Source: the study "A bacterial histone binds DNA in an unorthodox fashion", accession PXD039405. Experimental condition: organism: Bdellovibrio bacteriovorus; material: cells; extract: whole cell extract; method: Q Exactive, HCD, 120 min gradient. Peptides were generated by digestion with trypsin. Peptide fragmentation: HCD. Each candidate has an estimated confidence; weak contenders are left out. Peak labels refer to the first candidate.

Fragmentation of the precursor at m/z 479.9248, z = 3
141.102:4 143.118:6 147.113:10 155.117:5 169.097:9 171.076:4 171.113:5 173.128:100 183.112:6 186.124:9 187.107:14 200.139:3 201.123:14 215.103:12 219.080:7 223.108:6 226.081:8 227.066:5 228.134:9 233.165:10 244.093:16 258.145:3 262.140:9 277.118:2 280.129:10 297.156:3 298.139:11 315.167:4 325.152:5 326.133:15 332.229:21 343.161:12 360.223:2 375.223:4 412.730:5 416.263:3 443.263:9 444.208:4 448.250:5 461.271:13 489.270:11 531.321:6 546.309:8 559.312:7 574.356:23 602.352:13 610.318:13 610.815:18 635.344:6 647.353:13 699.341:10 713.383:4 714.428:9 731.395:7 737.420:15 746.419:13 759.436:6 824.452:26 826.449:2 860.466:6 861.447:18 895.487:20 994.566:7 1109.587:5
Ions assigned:
143.118,VA-CO internal
147.113,y1
171.113,VA internal
173.128,a2
183.112,b2-H2O
187.107,DV-CO internal
200.139,VQ-CO internal
201.123,b2
215.103,DV internal
228.134,VQ internal
244.093,QD internal
258.145,VAS internal
297.156,EK(cam)-H2O internal
315.167,EK(cam) internal
332.229,y2
343.161,VQD internal
412.730,y6++
443.263,y3-H2O
444.208,b4
448.250,y7++
461.271,y3
489.270,y8-NH3++
574.356,y4
610.318,y10-H2O++
610.815,y10-NH3++
737.420,y5
824.452,y6
895.487,y7
994.566,y8
1109.587,y9
Top hit: TVQDVASYLEK(cam)K
Confidence: moderate, 80%
Could also be: TVQDVASYLEKK(cam) (very weak, 10%)
These differ only in where the modification sits.
Protein's organism: Bdellovibrio bacteriovorus